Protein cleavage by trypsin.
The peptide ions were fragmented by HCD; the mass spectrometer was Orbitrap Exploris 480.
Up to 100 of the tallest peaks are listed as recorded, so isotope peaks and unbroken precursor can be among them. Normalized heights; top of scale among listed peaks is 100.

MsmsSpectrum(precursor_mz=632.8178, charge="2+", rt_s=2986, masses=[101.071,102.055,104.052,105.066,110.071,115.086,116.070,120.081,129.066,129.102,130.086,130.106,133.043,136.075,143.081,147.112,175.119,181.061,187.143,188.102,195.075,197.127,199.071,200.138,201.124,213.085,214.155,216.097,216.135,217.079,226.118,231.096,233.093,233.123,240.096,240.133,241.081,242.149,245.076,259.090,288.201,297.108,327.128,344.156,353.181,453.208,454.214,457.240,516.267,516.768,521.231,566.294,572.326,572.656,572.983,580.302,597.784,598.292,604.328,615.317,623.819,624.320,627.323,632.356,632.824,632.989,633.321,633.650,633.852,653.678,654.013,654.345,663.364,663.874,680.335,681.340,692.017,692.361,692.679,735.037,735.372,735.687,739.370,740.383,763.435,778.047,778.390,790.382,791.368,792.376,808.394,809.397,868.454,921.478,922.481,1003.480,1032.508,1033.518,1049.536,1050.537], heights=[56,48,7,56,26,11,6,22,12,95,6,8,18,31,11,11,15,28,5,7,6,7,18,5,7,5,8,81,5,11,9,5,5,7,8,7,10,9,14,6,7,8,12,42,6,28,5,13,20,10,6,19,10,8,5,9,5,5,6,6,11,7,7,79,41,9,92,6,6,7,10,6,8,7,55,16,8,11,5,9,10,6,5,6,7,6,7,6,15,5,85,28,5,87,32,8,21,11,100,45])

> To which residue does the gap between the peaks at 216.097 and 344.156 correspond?
Measured gap 128.059 versus residue mass 128.059: a match to glutamine (Q).

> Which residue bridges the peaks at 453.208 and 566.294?
A residue mass of 113.084, that of leucine or isoleucine (L/I), matches the observed gap of 113.086.

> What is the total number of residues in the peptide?
The peptide has 10 residues.

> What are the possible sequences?
SQQLQNLRDY
Confidence: 0.99
Next best: none found

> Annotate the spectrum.
101.071: imm. Q, 136.075: imm. Y, 188.102: a2, 199.071: b2-NH3, 214.155: internal QL-CO, 216.097: b2, 242.149: internal QL, 297.108: y2, 327.128: b3-NH3, 344.156: b3, 453.208: y3, 454.214: y3+i, 457.240: b4, 516.267: y8-H2O^2, 516.768: y8-H2O^2+i, 566.294: y4, 680.335: y5, 681.340: y5+i, 790.382: y6-H2O, 791.368: y6-NH3, 792.376: y6-NH3+i, 808.394: y6, 809.397: y6+i, 921.478: y7, 922.481: y7+i, 1032.508: y8-NH3, 1033.518: y8-NH3+i, 1049.536: y8, 1050.537: y8+i

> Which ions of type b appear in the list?
b2, b3 and b4.

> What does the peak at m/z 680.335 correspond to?
m/z 680.335 is identified as y5, representing the last 5 residues (NLRDY), charge 1+.

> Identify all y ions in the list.
y2, y3, y4, y5, y6, y7 and y8.